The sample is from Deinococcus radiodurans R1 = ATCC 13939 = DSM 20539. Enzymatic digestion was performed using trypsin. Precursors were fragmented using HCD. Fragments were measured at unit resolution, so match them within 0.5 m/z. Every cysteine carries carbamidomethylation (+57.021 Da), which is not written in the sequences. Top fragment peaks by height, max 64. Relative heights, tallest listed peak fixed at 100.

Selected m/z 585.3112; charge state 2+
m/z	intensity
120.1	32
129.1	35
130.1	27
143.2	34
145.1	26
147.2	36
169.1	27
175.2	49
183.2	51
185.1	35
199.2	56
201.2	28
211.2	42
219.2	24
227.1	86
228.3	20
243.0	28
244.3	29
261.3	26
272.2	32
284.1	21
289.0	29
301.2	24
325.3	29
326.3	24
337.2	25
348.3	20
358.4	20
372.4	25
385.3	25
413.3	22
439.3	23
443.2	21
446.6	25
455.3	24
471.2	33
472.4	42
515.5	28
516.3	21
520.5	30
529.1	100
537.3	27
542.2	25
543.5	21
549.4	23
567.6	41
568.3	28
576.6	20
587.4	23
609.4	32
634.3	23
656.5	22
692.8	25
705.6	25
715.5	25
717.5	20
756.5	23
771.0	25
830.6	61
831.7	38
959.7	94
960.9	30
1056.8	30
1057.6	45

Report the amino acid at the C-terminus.
Arginine, written R.

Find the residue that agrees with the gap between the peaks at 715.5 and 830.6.
Taking the difference yields 115.1, in agreement with aspartate (D), residue mass 115.0.

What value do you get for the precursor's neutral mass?
That works out to 1168.608 Da: (m/z − 1.00728) × 2.

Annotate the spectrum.
* 175.2 = y1
* 515.5 = y4
* 715.5 = y6
* 358.4 = y6 2+
* 830.6 = y7
* 959.7 = y8
* 1056.8 = y9
* 529.1 = y9 2+
* 211.2 = b2
* 455.3 = b4
* 385.3 = y3-NH3
* 183.2 = a2
* 576.6 = p-H2O 2+
* 831.7 = y7 13C
* 960.9 = y8 13C

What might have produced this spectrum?
LPEDEALINR (confidence 99%)

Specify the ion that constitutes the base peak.
That peak, m/z 529.1, is y9 2+: the last 9 residues (PEDEALINR), charge 2+.

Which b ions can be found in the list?
b2 and b4.

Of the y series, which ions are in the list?
y1, y4, y6, y7, y8 and y9.

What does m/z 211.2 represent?
m/z 211.2, ion b2, the first 2 residues (LP), charge 1+.